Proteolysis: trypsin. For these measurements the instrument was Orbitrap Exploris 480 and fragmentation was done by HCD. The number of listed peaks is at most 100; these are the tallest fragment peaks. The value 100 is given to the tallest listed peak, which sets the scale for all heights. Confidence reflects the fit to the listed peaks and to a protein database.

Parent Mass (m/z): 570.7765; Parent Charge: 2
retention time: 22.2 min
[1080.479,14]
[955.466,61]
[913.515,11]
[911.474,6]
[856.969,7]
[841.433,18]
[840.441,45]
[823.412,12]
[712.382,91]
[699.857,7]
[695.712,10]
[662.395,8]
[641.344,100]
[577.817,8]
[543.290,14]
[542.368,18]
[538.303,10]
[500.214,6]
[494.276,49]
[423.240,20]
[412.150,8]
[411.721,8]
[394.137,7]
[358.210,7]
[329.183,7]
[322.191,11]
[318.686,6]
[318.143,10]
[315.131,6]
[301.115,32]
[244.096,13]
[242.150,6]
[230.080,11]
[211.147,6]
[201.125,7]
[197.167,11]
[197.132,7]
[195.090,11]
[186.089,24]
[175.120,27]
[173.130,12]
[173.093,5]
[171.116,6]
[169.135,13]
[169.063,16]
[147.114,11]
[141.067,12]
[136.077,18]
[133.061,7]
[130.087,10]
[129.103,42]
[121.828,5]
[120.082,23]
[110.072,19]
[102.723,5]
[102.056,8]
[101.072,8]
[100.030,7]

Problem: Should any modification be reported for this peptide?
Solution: No, nothing to report.

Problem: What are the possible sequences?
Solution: {"ANDQAFATFR": "99%"}

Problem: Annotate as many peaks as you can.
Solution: 641.344 (y5), 712.382 (y6), 955.466 (y8), 494.276 (y4), 840.441 (y7), 301.115 (b3), 175.120 (y1), 186.089 (b2), 120.082 (immonium F), 423.240 (y3), 169.063 (b2-NH3), 244.096 (int. DQ), 823.412 (y7-NH3), 230.080 (int. ND), 322.191 (y2), 101.072 (immonium Q), 412.150 (b4-NH3), 411.721 (y7-H2O++), 500.214 (b5), 315.131 (int. DQA), 173.093 (int. AT)

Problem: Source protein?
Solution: diguanylate cyclase (C3Y92_11820, A0A4P6HVF9, Solidesulfovibrio carbinolicus), residues 73 to 82.